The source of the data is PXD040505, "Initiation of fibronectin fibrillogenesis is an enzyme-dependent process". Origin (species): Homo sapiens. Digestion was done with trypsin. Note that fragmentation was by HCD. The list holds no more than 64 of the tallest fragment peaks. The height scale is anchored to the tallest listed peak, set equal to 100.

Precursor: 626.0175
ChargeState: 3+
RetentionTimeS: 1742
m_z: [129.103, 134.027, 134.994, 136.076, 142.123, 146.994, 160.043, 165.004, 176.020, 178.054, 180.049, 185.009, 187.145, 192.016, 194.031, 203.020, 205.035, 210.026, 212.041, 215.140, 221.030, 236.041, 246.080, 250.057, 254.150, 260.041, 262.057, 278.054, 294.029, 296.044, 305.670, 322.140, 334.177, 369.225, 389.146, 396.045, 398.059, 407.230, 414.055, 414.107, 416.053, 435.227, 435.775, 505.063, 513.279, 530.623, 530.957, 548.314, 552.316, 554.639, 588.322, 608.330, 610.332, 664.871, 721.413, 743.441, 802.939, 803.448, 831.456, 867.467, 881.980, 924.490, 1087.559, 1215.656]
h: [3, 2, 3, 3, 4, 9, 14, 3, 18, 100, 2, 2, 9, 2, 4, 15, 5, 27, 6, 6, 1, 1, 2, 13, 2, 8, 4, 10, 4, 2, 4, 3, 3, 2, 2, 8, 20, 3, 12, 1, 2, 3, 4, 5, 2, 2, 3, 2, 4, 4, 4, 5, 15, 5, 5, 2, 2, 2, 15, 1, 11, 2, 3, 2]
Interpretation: ITGYIIKYEK(+57.02)PGSPPR
Conf.: 0.40
Alternatives: ITGYIIKYE(+57.02)KPGSPPR (prob. 0.30)
Precursor neutral mass: 1875.031 Da
Labelled peaks, taking the likeliest candidate:
ion	m/z
y3	369.225
y5	513.279
y6	610.332
y6^2+	305.670
y8	924.490
y9	1087.559
y10	1215.656
y10^2+	608.330
y11^2+	664.871
y12^2+	721.413
y14^2+	831.456
y14^3+	554.639
y15^2+	881.980
y15^3+	588.322
b2	215.140
b4	435.227
b5	548.314
b14^2+	802.939
b3-18	254.150
a2	187.145
a4	407.230
internal TGY	322.140
internal GYI	334.177
imm(Y)	136.076
b14^2+ isotope	803.448